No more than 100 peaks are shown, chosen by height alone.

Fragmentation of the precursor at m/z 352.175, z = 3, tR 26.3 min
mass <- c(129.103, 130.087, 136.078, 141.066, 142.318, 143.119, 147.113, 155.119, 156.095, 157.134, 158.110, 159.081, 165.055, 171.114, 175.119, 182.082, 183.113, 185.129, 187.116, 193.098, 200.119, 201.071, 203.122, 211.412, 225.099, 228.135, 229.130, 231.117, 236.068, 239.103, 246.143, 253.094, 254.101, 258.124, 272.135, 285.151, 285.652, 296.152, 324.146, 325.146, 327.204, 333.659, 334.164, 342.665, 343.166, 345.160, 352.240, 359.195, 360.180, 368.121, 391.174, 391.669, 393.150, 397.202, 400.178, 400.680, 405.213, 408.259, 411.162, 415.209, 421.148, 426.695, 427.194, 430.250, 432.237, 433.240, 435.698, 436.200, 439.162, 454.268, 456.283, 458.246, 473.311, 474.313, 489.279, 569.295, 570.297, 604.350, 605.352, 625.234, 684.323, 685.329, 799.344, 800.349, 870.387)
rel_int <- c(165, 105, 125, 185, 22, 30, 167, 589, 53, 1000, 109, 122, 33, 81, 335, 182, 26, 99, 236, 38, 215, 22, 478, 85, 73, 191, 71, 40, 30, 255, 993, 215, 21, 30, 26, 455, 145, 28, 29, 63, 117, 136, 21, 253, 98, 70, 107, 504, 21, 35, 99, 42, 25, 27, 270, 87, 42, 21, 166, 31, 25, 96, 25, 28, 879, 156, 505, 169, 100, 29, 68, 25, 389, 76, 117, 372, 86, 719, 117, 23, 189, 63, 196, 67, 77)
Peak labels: 157.13: a2, 175.12: y1, 185.13: b2, 225.10: int DH-CO, 229.13: y2-NH3, 253.09: int DH, 258.12: int WA, 285.15: y4(2+), 285.65: y4(2+) 13C, 296.15: int HW-CO, 324.15: int HW, 333.66: y5-H2O(2+), 334.16: y5-H2O(2+) 13C, 342.67: y5(2+), 343.17: y5(2+) 13C, 368.12: int DDH, 391.17: y6-H2O(2+), 391.67: y6-NH3(2+), 400.18: y6(2+), 400.68: y6(2+) 13C, 415.21: y3-NH3, 426.70: y7-H2O(2+), 427.19: y7-H2O(2+) 13C, 432.24: y3, 433.24: y3 13C, 435.70: y7(2+), 436.20: y7(2+) 13C, 569.30: y4, 570.30: y4 13C, 684.32: y5, 685.33: y5 13C, 799.34: y6, 800.35: y6 13C, 870.39: y7
Putative peptide: AIADDHWAR (confident)
Chemical formula: C46H67N15O14; Calculated mass: 1053.4992 Da; Explained intensity: 46%; Backbone bonds with an ion: 6 of 8; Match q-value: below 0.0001; Order not shown by the fragments: A1-I2, W7-A8

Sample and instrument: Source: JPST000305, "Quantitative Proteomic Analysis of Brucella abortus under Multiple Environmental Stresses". Material from Brucella abortus was analysed. Sample details: strain: 104-M; material: cells. The enzyme used for digestion was trypsin. The mass spectrometer was Q Exactive.